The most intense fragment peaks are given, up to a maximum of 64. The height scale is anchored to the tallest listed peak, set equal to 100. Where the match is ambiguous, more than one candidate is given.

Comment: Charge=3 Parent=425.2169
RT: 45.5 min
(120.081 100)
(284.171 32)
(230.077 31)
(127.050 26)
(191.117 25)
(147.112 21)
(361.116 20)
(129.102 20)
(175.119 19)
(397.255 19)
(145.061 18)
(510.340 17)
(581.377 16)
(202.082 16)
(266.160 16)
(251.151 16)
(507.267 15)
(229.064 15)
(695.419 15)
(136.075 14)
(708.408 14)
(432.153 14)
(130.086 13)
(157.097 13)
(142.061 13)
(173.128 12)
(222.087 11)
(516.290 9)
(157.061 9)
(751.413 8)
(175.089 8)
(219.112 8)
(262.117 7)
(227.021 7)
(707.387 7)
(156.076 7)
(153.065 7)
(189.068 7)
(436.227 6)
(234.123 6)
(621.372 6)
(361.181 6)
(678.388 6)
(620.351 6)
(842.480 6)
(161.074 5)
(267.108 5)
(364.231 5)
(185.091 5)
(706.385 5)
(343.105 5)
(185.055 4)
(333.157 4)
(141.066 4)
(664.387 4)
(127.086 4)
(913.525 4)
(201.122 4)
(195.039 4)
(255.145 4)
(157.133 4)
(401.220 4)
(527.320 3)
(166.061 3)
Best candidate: [Carbamidomethyl]-DGMAFNALIHK
Est. probability: 0.75
Competing matches: something else (confidence 0.25)
Observed mass: 1272.629 Da
Assignments:
(120.081 100) immonium F
(284.171 32) y2
(230.077 31) b2
(127.050 26) unassigned
(191.117 25) int AF-CO
(147.112 21) y1
(361.116 20) b3
(129.102 20) y1-H2O
(175.119 19) unassigned
(397.255 19) y3
(145.061 18) a1
(510.340 17) y4
(581.377 16) y5
(202.082 16) a2
(266.160 16) y2-H2O
(251.151 16) int IH
(507.267 15) unassigned
(229.064 15) unassigned
(695.419 15) y6
(136.075 14) unassigned
(708.408 14) unassigned
(432.153 14) b4
(130.086 13) y1-NH3
(157.097 13) unassigned
(142.061 13) unassigned
(173.128 12) unassigned
(222.087 11) unassigned
(516.290 9) unassigned
(157.061 9) unassigned
(751.413 8) unassigned
(175.089 8) unassigned
(219.112 8) int AF
(262.117 7) int FN
(227.021 7) unassigned
(707.387 7) unassigned
(156.076 7) unassigned
(153.065 7) unassigned
(189.068 7) int GM
(436.227 6) unassigned
(234.123 6) int FN-CO
(621.372 6) unassigned
(361.181 6) unassigned
(678.388 6) y6-NH3
(620.351 6) unassigned
(842.480 6) y7
(161.074 5) int GM-CO
(267.108 5) unassigned
(364.231 5) int LIH
(185.091 5) unassigned
(706.385 5) unassigned
(343.105 5) b3-H2O
(185.055 4) unassigned
(333.157 4) int AFN
(141.066 4) unassigned
(664.387 4) unassigned
(127.086 4) unassigned
(913.525 4) y8
(201.122 4) unassigned
(195.039 4) unassigned
(255.145 4) unassigned
(157.133 4) unassigned
(401.220 4) unassigned
(527.320 3) unassigned
(166.061 3) unassigned

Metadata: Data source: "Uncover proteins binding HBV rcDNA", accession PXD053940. The sample was taken from Homo sapiens. Host proteins taking part in repair of hepatitis B virus relaxed circular DNA into cccDNA were sought with an in vitro repair system. Streptavidin beads carrying biotinylated HBV rcDNA, or beads without rcDNA as control, were incubated with HepG2-NTCP-K7 cell extract, and the bound proteins were identified by mass spectrometry. The sample: strain: HepG2-NTCP-K7; material: cell extract; time: 5 min; extract: streptavidin bead pull-down, urea elution. The peptides come from proteins digested with trypsin. Spectra were recorded on Orbitrap Exploris 480 using HCD fragmentation.